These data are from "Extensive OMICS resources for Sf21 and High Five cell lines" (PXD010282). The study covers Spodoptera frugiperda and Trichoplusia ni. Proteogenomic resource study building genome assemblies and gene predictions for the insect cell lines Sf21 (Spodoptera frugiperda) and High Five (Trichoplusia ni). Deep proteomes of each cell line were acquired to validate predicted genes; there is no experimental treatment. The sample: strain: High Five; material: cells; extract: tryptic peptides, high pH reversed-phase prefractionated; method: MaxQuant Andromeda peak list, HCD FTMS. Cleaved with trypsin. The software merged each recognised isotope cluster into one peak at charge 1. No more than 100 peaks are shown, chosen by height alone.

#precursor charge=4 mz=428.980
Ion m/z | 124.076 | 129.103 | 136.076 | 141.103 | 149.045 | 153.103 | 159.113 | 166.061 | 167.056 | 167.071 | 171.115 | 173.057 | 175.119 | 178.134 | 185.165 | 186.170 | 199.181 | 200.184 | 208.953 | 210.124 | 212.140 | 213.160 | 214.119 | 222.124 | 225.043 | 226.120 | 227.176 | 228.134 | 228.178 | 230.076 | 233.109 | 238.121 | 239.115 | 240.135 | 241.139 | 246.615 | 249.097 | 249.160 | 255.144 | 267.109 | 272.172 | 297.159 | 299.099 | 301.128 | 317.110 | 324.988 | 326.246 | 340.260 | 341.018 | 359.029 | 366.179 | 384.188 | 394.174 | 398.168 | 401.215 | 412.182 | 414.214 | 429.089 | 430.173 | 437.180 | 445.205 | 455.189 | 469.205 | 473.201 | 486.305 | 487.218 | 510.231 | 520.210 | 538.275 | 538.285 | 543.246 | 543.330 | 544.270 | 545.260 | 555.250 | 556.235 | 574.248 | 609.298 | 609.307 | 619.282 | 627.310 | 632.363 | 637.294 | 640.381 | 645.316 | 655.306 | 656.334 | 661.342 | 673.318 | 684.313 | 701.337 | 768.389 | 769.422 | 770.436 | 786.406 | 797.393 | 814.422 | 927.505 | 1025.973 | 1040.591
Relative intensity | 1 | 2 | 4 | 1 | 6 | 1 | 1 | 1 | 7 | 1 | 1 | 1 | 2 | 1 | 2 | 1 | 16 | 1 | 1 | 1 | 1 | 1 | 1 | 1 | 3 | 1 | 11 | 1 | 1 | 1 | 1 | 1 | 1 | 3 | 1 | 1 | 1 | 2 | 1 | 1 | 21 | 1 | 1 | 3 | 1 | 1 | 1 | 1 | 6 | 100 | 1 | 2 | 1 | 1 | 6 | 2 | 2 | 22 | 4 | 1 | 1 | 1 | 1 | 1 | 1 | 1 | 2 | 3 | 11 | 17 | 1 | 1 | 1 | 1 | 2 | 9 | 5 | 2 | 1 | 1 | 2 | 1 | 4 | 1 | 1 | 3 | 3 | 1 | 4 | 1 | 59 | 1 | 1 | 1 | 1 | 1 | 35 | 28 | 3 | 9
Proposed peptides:
#1 EKGDGSVILIYHEPR | 99%
Bond coverage: 10 of 14
Interpreted peaks: y(1) 175.119 | y(2) 272.172 | y(3) 401.215 | y(4) 538.275 | y(5) 701.337 | y(6) 814.422 | y(7) 927.505 | y(8) 1040.591 | b(5) 487.218 | b(6) 574.248 | b(7) 673.318 | b(8) 786.406 | y(2)-NH3 255.144 | y(3)-NH3 384.188 | y(5)-NH3 684.313 | y(6)-NH3 797.393 | b(2)-H2O 240.135 | b(3)-H2O 297.159 | b(4)-H2O 412.182 | b(5)-H2O 469.205 | b(6)-H2O 556.235 | b(7)-H2O 655.306 | b(8)-H2O 768.389 | internal GD 173.057 | internal VI-CO 185.165 | internal IL-CO 199.181 | internal VI 213.160 | internal IL 227.176 | internal GDG 230.076 | internal HE-CO 239.115 | internal HE-H2O 249.097 | internal HE 267.109 | internal YH 301.128 | internal GDGS 317.110 | internal VIL 326.246 | internal ILI 340.260 | internal IYH 414.214 | internal YHE 430.173 | immonium Y 136.076 | internal VI-CO isotope 186.170 | internal IL-CO isotope 200.184 | internal IL isotope 228.178 | b(2)-H2O isotope 241.139